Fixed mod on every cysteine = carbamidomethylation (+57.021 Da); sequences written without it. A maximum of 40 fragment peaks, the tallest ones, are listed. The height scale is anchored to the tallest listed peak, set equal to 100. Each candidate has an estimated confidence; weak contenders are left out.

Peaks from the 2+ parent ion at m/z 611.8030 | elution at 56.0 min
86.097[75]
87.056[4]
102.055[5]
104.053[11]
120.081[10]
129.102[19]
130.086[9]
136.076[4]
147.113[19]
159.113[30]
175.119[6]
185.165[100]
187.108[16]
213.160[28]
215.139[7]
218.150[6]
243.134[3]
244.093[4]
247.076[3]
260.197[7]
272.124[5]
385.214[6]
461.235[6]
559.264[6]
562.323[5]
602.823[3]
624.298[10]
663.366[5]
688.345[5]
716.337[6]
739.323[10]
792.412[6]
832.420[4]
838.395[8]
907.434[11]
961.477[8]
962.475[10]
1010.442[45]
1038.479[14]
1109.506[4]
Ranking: {"LVGDVDYNEAK": "99%"}
Mods: none
Backbone bonds with an ion: 8 of 10
Protein: C-1-tetrahydrofolate synthase, cytoplasmic (NEMVEDRAFT_v1g158170, A7RG51)
Position in protein: 253-263
Organism: Nematostella vectensis
Neutral mass: 1221.591 Da
Order not shown by the fragments: G3-D4, N8-E9
Fragment annotation: 185.165 -> a2+, 86.097 -> imm L/I, 1010.442 -> y9+, 213.160 -> b2+, 129.102 -> y1-H2O+, 147.113 -> y1+, 739.323 -> y6+, 624.298 -> y5+, 130.086 -> y1-NH3+, 838.395 -> y7+, 461.235 -> y4+, 218.150 -> y2+, 102.055 -> imm E, 272.124 -> internal-VGD, 1109.506 -> y10+, 136.076 -> imm Y, 87.056 -> imm N, 244.093 -> internal-NE

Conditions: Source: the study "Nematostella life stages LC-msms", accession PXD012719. Sample organism: Nematostella vectensis. Peptides were generated by digestion with trypsin. Which instrument and fragmentation? Q Exactive and HCD.